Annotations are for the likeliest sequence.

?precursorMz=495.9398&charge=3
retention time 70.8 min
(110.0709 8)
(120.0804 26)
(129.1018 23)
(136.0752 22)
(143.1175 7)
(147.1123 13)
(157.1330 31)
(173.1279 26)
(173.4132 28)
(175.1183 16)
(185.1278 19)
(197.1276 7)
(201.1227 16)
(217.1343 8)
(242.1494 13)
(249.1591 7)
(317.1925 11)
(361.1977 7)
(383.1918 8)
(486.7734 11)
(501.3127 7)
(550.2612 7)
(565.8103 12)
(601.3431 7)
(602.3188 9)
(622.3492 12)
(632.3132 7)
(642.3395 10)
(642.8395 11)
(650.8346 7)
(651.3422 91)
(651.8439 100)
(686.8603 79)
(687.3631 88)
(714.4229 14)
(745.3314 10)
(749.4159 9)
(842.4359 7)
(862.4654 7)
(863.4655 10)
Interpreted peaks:
175.1183: y1 +R
317.1925: y3 +AA
501.3127: y5 +AI
651.3422: y12++
686.8603: y13++ +A
185.1278: b2 +LA
242.1494: b3 +G
642.3395: y12-H2O++
157.1330: a2
642.8395: y12-H2O++ M+1
651.8439: y12++ M+1
687.3631: y13++ M+1
Candidates, best first:
  LAGTERDLEAIAAR (confidence 0.90)
Elemental formula: C62H108N20O22
Calculated mass: 1484.7947 Da
Error: +1.9 ppm
Share of listed intensity explained: 59%
Cleavages seen: 6 of 13
Protein's organism: Homo sapiens
Stretches of unproven order: T4-E9, A10-I11

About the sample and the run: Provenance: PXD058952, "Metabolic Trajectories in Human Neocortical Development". The biological material was derived from Homo sapiens. Digestion: trypsin. The peptide ions were fragmented by HCD; the mass spectrometer was Orbitrap Fusion.